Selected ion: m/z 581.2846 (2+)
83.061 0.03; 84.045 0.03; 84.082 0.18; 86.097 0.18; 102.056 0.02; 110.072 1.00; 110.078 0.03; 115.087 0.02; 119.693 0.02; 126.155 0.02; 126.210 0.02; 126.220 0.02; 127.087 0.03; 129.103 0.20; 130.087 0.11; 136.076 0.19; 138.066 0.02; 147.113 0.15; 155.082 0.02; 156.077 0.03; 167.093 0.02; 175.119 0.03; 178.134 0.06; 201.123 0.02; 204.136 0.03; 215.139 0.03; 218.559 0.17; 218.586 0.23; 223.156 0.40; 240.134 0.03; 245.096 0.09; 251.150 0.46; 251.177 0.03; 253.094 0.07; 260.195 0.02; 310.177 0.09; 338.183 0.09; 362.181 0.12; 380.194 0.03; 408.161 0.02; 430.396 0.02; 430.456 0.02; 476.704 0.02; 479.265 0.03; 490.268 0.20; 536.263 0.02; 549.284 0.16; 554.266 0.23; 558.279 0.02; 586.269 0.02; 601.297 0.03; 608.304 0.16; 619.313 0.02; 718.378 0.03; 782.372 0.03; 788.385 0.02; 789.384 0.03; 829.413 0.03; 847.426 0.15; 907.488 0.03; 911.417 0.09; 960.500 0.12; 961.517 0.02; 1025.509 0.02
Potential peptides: {"HLEVEPM[+15.9949]YK": 0.99}
PTMs: oxidation on M7; Molecular formula: C52H80N12O16S; Calculated monoisotopic mass: 1160.5536 Da; Precursor mass error: +0.9 ppm; Cleavages seen: 6 of 8; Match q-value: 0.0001; Protein: Ubiquitin thioesterase otubain-like (CG4968, Q9VL00); Location: 195-203; Precursor neutral mass: 1160.555 Da
Ions assigned:
83.061 0.03 unassigned; 84.045 0.03 immonium E-H2O; 84.082 0.18 immonium K-NH3; 86.097 0.18 immonium L/I; 102.056 0.02 immonium E; 110.072 1.00 immonium H; 110.078 0.03 unassigned; 115.087 0.02 unassigned; 119.693 0.02 unassigned; 126.155 0.02 unassigned; 126.210 0.02 unassigned; 126.220 0.02 unassigned; 127.087 0.03 unassigned; 129.103 0.20 y_1-H2O; 130.087 0.11 y_1-NH3; 136.076 0.19 immonium Y; 138.066 0.02 unassigned; 147.113 0.15 y_1; 155.082 0.02 unassigned; 156.077 0.03 unassigned; 167.093 0.02 unassigned; 175.119 0.03 unassigned; 178.134 0.06 unassigned; 201.123 0.02 unassigned; 204.136 0.03 unassigned; 215.139 0.03 unassigned; 218.559 0.17 unassigned; 218.586 0.23 unassigned; 223.156 0.40 a_2; 240.134 0.03 b_4++; 245.096 0.09 int PM[+15.9949]; 251.150 0.46 b_2; 251.177 0.03 unassigned; 253.094 0.07 unassigned; 260.195 0.02 unassigned; 310.177 0.09 y_2; 338.183 0.09 unassigned; 362.181 0.12 b_3-H2O; 380.194 0.03 b_3; 408.161 0.02 int PM[+15.9949]Y; 430.396 0.02 unassigned; 430.456 0.02 unassigned; 476.704 0.02 unassigned; 479.265 0.03 b_4; 490.268 0.20 y_4-CH4SO; 536.263 0.02 unassigned; 549.284 0.16 prec-CH4SO++; 554.266 0.23 y_4; 558.279 0.02 unassigned; 586.269 0.02 unassigned; 601.297 0.03 unassigned; 608.304 0.16 b_5; 619.313 0.02 y_5-CH4SO; 718.378 0.03 y_6-CH4SO; 782.372 0.03 y_6; 788.385 0.02 unassigned; 789.384 0.03 unassigned; 829.413 0.03 unassigned; 847.426 0.15 unassigned; 907.488 0.03 unassigned; 911.417 0.09 y_7; 960.500 0.12 y_8-CH4SO; 961.517 0.02 unassigned; 1025.509 0.02 unassigned

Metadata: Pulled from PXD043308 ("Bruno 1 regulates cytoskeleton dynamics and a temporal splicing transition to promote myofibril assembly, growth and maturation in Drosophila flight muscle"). Sample species: Drosophila melanogaster. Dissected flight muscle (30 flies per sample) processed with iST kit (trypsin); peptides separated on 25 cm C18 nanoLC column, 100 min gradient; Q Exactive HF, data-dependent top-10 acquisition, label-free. Sample conditions: material: flight muscle. Enzyme used for proteolysis: trypsin. Data were collected with HCD fragmentation on Q Exactive HF.